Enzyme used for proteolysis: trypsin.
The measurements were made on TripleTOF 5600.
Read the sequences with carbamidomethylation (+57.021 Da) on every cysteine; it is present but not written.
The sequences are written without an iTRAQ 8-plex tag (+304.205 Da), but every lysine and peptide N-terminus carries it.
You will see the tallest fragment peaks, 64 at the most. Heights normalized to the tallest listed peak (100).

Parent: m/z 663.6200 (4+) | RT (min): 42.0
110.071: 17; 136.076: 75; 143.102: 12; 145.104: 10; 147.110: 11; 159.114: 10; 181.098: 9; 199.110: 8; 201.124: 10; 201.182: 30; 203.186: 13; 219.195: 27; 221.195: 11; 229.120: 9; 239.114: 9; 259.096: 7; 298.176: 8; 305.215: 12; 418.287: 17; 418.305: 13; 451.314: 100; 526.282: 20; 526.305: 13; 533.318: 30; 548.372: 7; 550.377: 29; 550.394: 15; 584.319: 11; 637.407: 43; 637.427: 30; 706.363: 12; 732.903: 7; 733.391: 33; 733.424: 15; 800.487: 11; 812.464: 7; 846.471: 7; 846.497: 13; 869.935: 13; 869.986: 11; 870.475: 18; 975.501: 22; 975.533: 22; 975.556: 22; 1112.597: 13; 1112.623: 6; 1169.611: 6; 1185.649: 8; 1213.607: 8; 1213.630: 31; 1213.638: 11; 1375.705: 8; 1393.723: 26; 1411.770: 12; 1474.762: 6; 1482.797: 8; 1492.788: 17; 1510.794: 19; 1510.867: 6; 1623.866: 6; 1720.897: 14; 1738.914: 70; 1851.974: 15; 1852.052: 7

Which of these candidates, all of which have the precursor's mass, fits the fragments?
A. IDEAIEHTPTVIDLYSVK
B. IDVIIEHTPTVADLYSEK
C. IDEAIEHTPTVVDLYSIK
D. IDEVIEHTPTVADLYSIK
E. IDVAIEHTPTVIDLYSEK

Result: A, IDEAIEHTPTVIDLYSVK. Count of matched b and y ions: 17 for A, 3 for B, 10 for C, 3 for D and 3 for E.

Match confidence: very high, 99%
Peak identities: 451.31: y1 +K, 550.39: y2 +V, 637.43: y3 +S, 800.49: y4 +Y, 418.31: b1 +I, 533.32: b2 +D, 733.39: b4 +EA, 846.50: b5 +I, 975.53: b6 +E, 1112.60: b7 +H, 1213.64: b8 +T, 706.36: b10++ +PT, 1510.79: b11 +V, 1623.87: b12 +I, 812.46: b12++, 1738.91: b13 +D, 1851.97: b14 +L, 1393.72: b10-H2O, 1492.79: b11-H2O, 1720.90: b13-H2O, 1185.65: a8, 201.12: int(TV), 229.12: int(ID), 239.11: int(HT), 298.18: int(PTV), 110.07: imm. H, 136.08: imm. Y, 305.22: tag ion